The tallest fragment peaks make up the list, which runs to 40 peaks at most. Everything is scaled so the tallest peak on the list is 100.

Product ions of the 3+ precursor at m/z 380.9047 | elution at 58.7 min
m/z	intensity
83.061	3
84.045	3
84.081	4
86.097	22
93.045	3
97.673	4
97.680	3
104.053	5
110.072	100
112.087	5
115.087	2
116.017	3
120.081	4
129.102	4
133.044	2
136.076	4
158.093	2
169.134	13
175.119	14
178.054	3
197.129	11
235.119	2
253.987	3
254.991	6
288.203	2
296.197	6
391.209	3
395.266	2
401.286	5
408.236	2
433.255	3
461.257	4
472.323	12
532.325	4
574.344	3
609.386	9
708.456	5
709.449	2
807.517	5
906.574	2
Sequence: HPVVVHALLR [high]
PTMs: none
Formula: C53H89N17O11
Monoisotopic mass: 1139.6927 Da
Precursor mass error: -0.4 ppm
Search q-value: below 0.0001
Taxon: Leishmania tarentolae
Stretches of unproven order: H1-P2
Peak annotations: 86.10 imm(L/I) | 110.07 imm(H) | 112.09 imm(R-NH3) | 158.09 y1-NH3 | 169.13 int(PV-CO) | 175.12 y1 | 197.13 int(PV) | 235.12 b2 | 288.20 y2 | 296.20 int(PVV) | 395.27 int(PVVV) | 401.29 y3 | 433.26 b4 | 472.32 y4 | 532.33 b5 | 609.39 y5 | 708.46 y6 | 807.52 y7 | 906.57 y8

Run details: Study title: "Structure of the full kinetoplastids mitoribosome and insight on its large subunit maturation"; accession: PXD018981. The study's record names Leishmania tarentolae and Trypanosoma cruzi cruzi. The digesting enzyme was trypsin. How were the spectra acquired? On Q Exactive, using HCD.